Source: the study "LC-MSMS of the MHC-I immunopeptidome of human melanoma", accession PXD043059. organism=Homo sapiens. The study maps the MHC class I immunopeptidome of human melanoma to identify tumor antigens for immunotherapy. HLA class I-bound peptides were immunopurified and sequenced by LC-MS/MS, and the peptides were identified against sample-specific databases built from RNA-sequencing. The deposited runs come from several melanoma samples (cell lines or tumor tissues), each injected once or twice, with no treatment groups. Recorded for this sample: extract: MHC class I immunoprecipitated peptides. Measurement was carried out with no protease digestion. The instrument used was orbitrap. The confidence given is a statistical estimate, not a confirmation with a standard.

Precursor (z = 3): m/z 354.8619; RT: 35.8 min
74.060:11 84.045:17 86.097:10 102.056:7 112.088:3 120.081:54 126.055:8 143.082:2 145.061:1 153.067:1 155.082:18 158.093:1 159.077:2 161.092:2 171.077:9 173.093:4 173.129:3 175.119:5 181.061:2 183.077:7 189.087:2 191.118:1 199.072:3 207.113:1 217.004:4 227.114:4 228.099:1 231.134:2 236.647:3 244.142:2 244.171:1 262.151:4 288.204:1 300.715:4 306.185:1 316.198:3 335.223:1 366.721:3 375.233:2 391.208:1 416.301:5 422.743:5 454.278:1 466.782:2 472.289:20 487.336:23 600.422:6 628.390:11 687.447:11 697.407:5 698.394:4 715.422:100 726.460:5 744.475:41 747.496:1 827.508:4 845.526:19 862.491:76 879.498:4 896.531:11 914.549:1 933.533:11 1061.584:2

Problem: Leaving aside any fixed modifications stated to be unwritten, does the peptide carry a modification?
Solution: Nope.

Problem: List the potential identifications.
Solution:
1. EAFSRPLSR 99%

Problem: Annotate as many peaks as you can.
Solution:
* 84.05 = imm. E-H2O
* 86.10 = imm. L/I
* 102.06 = a1
* 112.09 = imm. R-NH3
* 120.08 = imm. F
* 158.09 = y1-NH3
* 173.09 = a2
* 175.12 = y1
* 183.08 = b2-H2O
* 236.65 = y4++
* 244.14 = y2-H2O
* 262.15 = y2
* 306.19 = y5-NH3++
* 375.23 = y3
* 391.21 = internal-FSR
* 422.74 = y7-H2O++
* 454.28 = y4-H2O
* 472.29 = y4
* 628.39 = y5
* 697.41 = y6-H2O
* 698.39 = y6-NH3
* 715.42 = y6
* 862.49 = y7
* 933.53 = y8

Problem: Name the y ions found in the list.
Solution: y1, y2, y3, y4, y5, y6, y7 and y8.

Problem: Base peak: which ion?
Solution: What appears at m/z 715.422 is y6, namely the last 6 residues (SRPLSR), charge 1+.

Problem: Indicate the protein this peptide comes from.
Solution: Outer mitochondrial transmembrane helix translocase (ATAD1, Q8NBU5), residues 5 to 13.

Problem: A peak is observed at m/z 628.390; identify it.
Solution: m/z 628.390 is assigned as y5, that is, the last 5 residues (RPLSR), charge 1+.